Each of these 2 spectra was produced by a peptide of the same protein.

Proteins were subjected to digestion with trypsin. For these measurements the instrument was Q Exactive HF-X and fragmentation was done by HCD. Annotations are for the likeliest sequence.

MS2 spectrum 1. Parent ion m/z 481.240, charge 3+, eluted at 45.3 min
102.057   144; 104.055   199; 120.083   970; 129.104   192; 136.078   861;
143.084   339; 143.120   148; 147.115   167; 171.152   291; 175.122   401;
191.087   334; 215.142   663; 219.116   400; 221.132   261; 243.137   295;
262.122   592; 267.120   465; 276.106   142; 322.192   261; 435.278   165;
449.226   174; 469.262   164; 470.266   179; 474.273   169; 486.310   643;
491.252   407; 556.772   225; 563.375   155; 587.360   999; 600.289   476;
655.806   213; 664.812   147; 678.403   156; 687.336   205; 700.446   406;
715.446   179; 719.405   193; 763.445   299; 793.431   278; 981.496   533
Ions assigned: 175.122 -> y1, 322.192 -> y2, 435.278 -> y3, 563.375 -> y4, 678.403 -> y5, 793.431 -> y6, 981.496 -> y8, 491.252 -> y8²⁺, 556.772 -> y9²⁺, 600.289 -> y10²⁺, 664.812 -> y11²⁺, 243.137 -> b2, 655.806 -> y11-H2O²⁺, 215.142 -> a2, 276.106 -> internal SMG, 102.057 -> imm E, 104.055 -> imm M, 120.083 -> imm F
Potential peptides:
1. IESMGMDDKIFR (near certain, 99%)

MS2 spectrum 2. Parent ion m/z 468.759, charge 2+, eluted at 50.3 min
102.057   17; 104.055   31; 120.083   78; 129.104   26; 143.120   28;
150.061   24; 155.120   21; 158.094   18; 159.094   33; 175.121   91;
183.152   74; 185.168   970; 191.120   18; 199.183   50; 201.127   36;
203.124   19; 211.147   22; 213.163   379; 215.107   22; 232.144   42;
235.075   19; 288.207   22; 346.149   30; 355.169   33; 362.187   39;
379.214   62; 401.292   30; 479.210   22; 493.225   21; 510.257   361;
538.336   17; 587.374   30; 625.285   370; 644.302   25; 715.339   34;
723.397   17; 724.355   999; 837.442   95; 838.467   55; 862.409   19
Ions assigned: 175.121 -> y1, 232.144 -> y2, 379.214 -> y3, 510.257 -> y4, 625.285 -> y5, 724.355 -> y6, 837.442 -> y7, 213.163 -> b2, 158.094 -> y1-NH3, 362.187 -> y3-NH3, 493.225 -> y4-NH3, 185.168 -> a2, 215.107 -> internal VD, 346.149 -> internal VDM, 104.055 -> imm M, 120.083 -> imm F
Potential peptides:
1. VIVDMFGR (near certain, 99%)

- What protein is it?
  Transcription termination/antitermination protein NusG (nusG, A0A1D2L4X2, Brochothrix thermosphacta).

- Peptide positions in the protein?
  IESMGMDDKIFR (26-37), VIVDMFGR (156-163).

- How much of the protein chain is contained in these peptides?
  covered=20; length=177 residues; coverage=11%